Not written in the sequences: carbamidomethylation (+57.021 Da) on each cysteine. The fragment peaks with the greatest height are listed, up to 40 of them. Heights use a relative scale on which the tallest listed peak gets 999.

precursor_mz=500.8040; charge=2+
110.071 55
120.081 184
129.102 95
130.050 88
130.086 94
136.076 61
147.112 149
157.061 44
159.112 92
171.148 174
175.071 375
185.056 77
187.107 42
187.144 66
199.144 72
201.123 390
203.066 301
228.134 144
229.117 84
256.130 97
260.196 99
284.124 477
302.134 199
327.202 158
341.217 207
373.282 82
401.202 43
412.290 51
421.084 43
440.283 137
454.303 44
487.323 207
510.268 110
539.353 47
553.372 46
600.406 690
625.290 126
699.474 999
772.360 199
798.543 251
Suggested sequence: DSVVLNLLK
Confidence in the match: 99%
Mods: none; Calculated mass: 999.5964 Da; Mass error: -3.0 ppm; Cleavages seen: 7 of 8; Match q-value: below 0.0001; Source protein: Centromere/kinetochore protein zw10 homolog (Zw10, G3ILM5); Taxon: Cricetulus griseus; Measured neutral mass: 999.593 Da; Residues the ladder does not order: D1-S2
Fragment matches: y6 (699.47); y5 (600.41); b3-H2O (284.12); a2 (175.07); b2 (203.07); y7 (798.54); int. LNL (341.22); y4 (487.32); b3 (302.13); int. VV-CO (171.15); int. VLN (327.20); y1 (147.11); int. LN (228.13); int. VLNL (440.28); y2 (260.20); y1-H2O (129.10); y1-NH3 (130.09); int. SV-CO (159.11); y3 (373.28); b2-H2O (185.06); int. VV (199.14); int. LNLL (454.30); b4 (401.20); int. SV (187.11)

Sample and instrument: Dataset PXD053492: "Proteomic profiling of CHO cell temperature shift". Sampled organism(s): Cricetulus griseus. Sample conditions: strain: CHO-K1 (monoclonal antibody producing); material: cells; medium: SFM-II; treatment: temperature shift to 31 °C. Protein digestion was performed with trypsin. Setup: Orbitrap Eclipse, HCD.